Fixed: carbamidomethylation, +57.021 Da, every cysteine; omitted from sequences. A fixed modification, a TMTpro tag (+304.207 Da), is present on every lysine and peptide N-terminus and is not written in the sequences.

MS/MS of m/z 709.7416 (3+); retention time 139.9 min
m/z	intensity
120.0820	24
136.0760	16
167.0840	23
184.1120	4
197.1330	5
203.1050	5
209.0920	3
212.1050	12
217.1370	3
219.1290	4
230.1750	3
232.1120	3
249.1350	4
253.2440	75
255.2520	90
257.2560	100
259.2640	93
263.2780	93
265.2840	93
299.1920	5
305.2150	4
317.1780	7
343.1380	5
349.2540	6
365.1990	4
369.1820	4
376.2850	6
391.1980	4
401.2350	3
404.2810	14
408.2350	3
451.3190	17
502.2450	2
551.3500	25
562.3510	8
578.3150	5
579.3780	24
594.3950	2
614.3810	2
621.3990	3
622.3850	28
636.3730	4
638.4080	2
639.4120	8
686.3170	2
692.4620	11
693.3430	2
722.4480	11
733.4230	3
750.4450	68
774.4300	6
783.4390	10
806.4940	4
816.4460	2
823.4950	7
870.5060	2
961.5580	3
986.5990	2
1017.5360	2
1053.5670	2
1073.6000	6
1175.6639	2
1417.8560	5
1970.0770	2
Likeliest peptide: VFAQPNLTEMIQK
Assignment confidence: 99%
Mods: only the fixed ones; Calculated mass: 2126.2055 Da; Error: -1.2 ppm; Share of listed intensity explained: 26%; Bond coverage: 9 of 12; Residues the ladder does not order: P5-T8
What each peak is: 451.3190 (y1), 579.3780 (y2), 692.4620 (y3), 823.4950 (y4), 404.2810 (b1), 551.3500 (b2), 622.3850 (b3), 750.4450 (b4), 1175.6639 (b8), 562.3510 (y2-NH3), 733.4230 (b4-NH3), 376.2850 (a1), 594.3950 (a3), 722.4480 (a4), 686.3170 (internal PNLTEM), 120.0820 (imm(F)), 305.2150 (cleaved tag)

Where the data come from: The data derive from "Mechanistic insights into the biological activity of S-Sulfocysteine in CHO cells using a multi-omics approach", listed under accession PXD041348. Biological source: Cricetulus griseus. Digested with trypsin. Instrument for these spectra: timsTOF Pro.